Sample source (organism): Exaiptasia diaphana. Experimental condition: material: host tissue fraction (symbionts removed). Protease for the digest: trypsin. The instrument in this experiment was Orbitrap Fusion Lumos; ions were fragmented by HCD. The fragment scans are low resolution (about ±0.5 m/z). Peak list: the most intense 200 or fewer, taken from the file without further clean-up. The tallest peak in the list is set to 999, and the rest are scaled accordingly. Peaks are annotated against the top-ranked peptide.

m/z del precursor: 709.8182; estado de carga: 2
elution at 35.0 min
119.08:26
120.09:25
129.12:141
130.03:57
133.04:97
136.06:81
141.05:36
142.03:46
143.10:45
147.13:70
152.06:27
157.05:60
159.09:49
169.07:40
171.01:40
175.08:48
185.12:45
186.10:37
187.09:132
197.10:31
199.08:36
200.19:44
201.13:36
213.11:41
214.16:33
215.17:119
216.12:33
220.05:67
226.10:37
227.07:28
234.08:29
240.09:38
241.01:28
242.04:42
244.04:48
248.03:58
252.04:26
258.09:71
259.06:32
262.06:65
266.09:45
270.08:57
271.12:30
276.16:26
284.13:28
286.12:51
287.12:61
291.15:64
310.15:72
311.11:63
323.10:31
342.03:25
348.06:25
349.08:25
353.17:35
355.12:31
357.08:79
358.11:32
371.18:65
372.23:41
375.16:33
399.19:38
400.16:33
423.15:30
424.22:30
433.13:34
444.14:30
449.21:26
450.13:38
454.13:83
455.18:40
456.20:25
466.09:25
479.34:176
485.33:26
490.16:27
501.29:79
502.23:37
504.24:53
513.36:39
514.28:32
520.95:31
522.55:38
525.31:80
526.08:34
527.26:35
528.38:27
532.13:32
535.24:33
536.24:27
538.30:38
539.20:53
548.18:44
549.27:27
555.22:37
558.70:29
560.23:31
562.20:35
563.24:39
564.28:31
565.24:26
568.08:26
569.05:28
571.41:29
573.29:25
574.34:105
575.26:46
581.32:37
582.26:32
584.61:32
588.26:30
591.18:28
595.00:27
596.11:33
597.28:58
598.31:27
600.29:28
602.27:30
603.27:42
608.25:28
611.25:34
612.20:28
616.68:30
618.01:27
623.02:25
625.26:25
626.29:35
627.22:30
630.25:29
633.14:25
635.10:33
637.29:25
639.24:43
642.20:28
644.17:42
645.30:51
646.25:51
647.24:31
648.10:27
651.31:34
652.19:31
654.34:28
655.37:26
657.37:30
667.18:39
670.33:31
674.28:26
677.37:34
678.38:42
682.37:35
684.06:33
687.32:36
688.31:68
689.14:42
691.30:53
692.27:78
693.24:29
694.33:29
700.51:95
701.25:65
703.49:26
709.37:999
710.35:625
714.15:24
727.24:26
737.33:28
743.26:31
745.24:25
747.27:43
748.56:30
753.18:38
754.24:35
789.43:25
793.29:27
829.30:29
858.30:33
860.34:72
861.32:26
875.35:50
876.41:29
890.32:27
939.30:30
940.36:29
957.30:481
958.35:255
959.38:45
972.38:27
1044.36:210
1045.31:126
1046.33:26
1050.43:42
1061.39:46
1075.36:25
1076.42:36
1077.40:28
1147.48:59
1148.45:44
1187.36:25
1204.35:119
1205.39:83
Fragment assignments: 129.12 is y1-H2O | 136.06 is imm. Y | 147.13 is y1 | 187.09 is a2 | 197.10 is b2-H2O | 215.17 is b2 | 234.08 is y2 | 291.15 is y3 | 357.08 is b3-H2O | 375.16 is b3 | 444.14 is b4-H2O | 454.13 is y4 | 479.34 is y8^2 | 525.31 is y5 | 688.31 is y6 | 860.34 is y7 | 861.32 is y7 isotope | 957.30 is y8 | 958.35 is y8 isotope | 1044.36 is y9 | 1045.31 is y9 isotope | 1204.35 is y10 | 1205.39 is y10 isotope
Peptide: LTC[Carbamidomethyl]SPD[Carbamidomethyl]YAYGSK (prob. 90%)
Chemical formula: C61H91N15O22S | Error: +2.4 ppm | Bonds covered: 10 of 11 | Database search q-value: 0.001 | Measured neutral mass: 1417.622 Da | Stretches of unproven order: L1-T2